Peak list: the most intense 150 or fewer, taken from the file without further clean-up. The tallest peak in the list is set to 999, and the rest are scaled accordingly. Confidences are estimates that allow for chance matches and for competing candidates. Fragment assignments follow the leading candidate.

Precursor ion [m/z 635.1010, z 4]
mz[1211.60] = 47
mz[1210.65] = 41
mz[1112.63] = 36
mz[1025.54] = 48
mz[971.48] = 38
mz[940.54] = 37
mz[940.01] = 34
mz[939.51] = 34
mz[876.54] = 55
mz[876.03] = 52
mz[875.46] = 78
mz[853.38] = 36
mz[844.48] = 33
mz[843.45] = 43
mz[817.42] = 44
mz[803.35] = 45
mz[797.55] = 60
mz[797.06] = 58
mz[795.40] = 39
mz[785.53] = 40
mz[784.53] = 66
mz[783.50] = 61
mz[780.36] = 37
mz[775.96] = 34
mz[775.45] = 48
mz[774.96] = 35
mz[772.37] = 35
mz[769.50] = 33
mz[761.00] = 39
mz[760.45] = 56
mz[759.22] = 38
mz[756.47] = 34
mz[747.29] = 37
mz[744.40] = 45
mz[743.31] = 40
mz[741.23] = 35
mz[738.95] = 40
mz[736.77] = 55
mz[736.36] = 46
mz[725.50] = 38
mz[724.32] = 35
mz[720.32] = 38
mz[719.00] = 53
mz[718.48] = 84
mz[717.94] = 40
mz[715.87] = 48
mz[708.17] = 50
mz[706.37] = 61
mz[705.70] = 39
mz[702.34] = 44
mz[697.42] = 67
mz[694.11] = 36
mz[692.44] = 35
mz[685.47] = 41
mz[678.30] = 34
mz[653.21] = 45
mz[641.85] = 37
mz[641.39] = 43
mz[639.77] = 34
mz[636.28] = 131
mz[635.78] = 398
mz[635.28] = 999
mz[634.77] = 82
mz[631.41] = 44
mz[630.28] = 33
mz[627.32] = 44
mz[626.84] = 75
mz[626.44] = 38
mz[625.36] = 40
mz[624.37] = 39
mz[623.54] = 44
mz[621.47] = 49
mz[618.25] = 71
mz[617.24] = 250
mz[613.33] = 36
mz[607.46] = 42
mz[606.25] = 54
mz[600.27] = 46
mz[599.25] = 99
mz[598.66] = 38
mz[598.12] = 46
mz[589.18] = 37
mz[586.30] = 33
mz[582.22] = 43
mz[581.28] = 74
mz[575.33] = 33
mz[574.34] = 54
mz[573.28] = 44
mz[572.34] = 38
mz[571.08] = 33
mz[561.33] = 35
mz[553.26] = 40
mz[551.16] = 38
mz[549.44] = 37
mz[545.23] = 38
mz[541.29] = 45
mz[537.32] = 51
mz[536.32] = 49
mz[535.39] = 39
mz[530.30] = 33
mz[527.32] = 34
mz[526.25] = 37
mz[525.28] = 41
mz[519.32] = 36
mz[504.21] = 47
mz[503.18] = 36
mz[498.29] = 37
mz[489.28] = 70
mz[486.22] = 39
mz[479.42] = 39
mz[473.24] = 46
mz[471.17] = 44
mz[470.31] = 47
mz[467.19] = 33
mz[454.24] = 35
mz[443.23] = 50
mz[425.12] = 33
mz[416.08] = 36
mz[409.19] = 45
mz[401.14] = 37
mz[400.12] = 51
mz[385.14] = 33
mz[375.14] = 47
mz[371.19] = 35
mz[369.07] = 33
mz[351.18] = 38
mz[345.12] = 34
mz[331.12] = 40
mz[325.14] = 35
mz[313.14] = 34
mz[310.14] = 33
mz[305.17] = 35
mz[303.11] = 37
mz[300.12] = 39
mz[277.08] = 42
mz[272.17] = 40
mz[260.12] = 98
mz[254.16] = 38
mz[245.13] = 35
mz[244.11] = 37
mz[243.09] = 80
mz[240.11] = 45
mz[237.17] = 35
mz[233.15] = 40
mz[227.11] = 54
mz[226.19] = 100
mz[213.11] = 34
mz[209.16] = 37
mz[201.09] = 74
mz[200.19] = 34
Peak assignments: [(243.09, "b2-NH3"), (260.12, "b2"), (331.12, "b3"), (409.19, "y3"), (718.48, "y12 2+"), (774.96, "y13 2+"), (783.50, "y6"), (875.46, "y16 2+"), (1210.65, "y10")]
Candidate: MQASIEKGGSLPKVEAKFINYVK, almost certain, 99%
Modifications: none
Mass error: +1.0 ppm
Source protein: Nucleophosmin (NPM1, P06748)
Location: 251-273
Taxon: Homo sapiens
Order not fixed by the main ion series: M1-Q2, S4-K7, G8-S10, P12-K13, V14-K17, F18-N20, Y21-K23

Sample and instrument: Sample organism: Homo sapiens. Streptavidin-agarose affinity purification of biotinylated proteins from one 15 cm dish; on-bead tryptic digestion; LC-MS/MS on LTQ Orbitrap with 45 or 60 min gradients; MaxQuant analysis. Sample details: strain: HEK293A; material: cells; genotype: co-transfected NTD-RRP1B and CTD-PP1g split TurboID; treatment: biotin labeling; time: 4 h biotin labeling; extract: streptavidin affinity purification, on-bead digestion. Proteolysis: trypsin. Spectra from LTQ Orbitrap, fragmentation method HCD. MS2 resolution: low (0.5 m/z tolerance).